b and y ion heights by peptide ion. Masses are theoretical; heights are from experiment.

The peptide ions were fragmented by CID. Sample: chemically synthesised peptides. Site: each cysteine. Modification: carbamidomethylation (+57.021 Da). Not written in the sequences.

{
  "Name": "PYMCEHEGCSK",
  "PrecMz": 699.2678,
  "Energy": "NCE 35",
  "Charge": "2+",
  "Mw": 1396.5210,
  "masses": [234.1448,261.1234,392.1638,394.1755,409.6516,451.1969,502.6837,503.6895,552.1945,569.2097,580.2396,582.6990,626.2150,650.7414,681.2371,717.2985,818.2960,846.3411,947.3386,1004.3600,1006.3717,1137.4122,1164.3907,1251.4227,1300.4755],
  "heights": [0.080,0.310,0.130,0.060,0.030,0.470,0.020,0.090,0.110,0.760,0.460,0.040,0.060,0.930,0.420,0.510,0.360,0.330,0.480,0.110,0.850,1.000,0.190,0.090,0.110],
  "annotation": ["y2","b2","b3","y3","b6++","y4","b8++","y8++","b4","y9++","y5","b9++","b10++","y10++","b5","y6","b6","y7","b7","b8","y8","y9","b9","b10","y10"]
}

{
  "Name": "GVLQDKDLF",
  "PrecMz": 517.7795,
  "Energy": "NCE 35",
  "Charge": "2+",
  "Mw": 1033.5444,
  "masses": [157.0972,166.0863,270.1812,279.1703,383.1925,398.2398,435.2400,439.7346,489.2687,637.3192,641.3617,756.3887,765.3777,869.4727,878.4618],
  "heights": [0.020,0.290,0.070,0.040,0.020,0.040,0.210,0.580,0.020,0.180,0.030,0.110,0.180,1.000,0.100],
  "annotation": ["b2","y1","b3","y2","y6++","b4","b8++","y7++","y8++","y5","b6","b7","y6","b8","y7"]
}

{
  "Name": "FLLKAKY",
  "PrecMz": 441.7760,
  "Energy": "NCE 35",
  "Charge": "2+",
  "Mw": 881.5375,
  "masses": [182.0812,261.1598,310.1761,311.6998,351.2391,368.2418,374.2438,381.2133,502.3388,509.3082,573.3759,622.3923,701.4709,735.4763],
  "heights": [0.170,0.330,0.030,0.090,0.040,0.110,0.040,0.090,0.040,0.200,0.090,1.000,0.190,0.070],
  "annotation": ["y1","b2","y2","y5++","b6++","y6++","b3","y3","b4","y4","b5","y5","b6","y6"]
}

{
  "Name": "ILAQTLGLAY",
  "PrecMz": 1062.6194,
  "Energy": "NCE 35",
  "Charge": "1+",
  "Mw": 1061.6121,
  "masses": [423.2238,426.2711,527.3188,536.3079,637.3555,640.4028,697.4243,765.4141,810.5084,836.4512,881.5455],
  "heights": [0.030,0.030,0.070,0.030,0.110,0.160,0.250,0.120,0.560,0.140,1.000],
  "annotation": ["y4","b4","b5","y5","y6","b6","b7","y7","b8","y8","b9"]
}

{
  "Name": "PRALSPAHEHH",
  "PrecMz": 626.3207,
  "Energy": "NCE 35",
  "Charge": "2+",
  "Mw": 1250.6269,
  "masses": [254.1611,293.1357,325.1983,347.2057,364.1672,415.7352,422.1783,438.2823,480.2565,525.3143,548.7859,559.2372,577.7943,693.4042,727.3270,814.3591,830.4631,927.4431,959.5057,998.4802,1096.5647],
  "heights": [0.158,0.158,0.053,0.013,0.013,0.132,0.158,0.211,0.250,0.421,1.000,0.579,0.290,0.224,0.237,0.158,0.395,0.039,0.790,0.250,0.974],
  "annotation": ["b2","y2","b3","b7++","y6++","b8++","y3","b4","b9++","b5","b10++","y4","y10++","b7","y6","y7","b8","y8","b9","y9","b10"]
}

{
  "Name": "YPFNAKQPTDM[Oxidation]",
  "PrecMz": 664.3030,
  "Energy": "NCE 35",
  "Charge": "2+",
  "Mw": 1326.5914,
  "masses": [261.1234,281.0802,382.1279,408.1918,425.2163,479.1806,522.2347,524.2665,534.2449,581.7800,582.7713,593.2719,607.2392,721.3668,735.3342,806.3713,849.4254,920.4142,946.4781,1047.5258,1067.4827,1162.5527,1164.5354],
  "heights": [0.130,0.150,0.060,0.130,0.050,0.990,0.090,0.040,0.060,0.810,1.000,0.160,0.230,0.270,0.440,0.410,0.410,0.530,0.020,0.130,0.410,0.180,0.020],
  "annotation": ["b2","y2","y3","b3","b7++","y4","b4","b9++","y9++","b10++","y10++","b5","y5","b6","y6","y7","b7","y8","b8","b9","y9","b10","y10"]
}